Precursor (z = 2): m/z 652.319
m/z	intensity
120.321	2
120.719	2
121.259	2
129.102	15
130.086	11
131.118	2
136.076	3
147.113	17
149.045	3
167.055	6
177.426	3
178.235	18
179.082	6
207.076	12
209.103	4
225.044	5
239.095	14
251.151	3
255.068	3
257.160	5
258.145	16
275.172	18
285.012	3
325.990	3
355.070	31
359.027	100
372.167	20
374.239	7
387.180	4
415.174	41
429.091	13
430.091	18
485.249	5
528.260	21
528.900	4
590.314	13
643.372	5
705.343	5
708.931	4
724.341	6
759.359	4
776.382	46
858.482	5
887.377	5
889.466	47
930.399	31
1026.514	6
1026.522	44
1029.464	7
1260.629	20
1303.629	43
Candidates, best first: {"(carb)-YAHLADTDVQK": "90%"}
Modified residues: carbamylation on the N-terminus
Calculated monoisotopic mass: 1302.6204 Da
Explained intensity: 58%
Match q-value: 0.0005
From protein: 97 kDa heat shock protein isoform X1 (LOC113508321, A0A7E5X348)
Position in protein: 737-747
Taxon: Trichoplusia ni
Observed mass: 1302.623 Da
Annotation:
y1-H2O: 129.102
y1-NH3: 130.086
immonium Y: 136.076
y1: 147.113
a1: 179.082
b1: 207.076
int. AH: 209.103
int. HL: 251.151
y2-H2O: 257.160
y2-NH3: 258.145
y2: 275.172
y3: 374.239
a3: 387.180
b3: 415.174
b4: 528.260
y5: 590.314
y6: 705.343
y7-NH3: 759.359
y7: 776.382
y8: 889.466
b8: 930.399
y9: 1026.522
b9: 1029.464
prec: 1303.629

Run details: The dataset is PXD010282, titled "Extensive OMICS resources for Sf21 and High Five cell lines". The study's record names Spodoptera frugiperda and Trichoplusia ni. Peptides were generated by digestion with trypsin. Peaks come from MaxQuant's processed lists, in which most multiply charged fragments are given as 1+.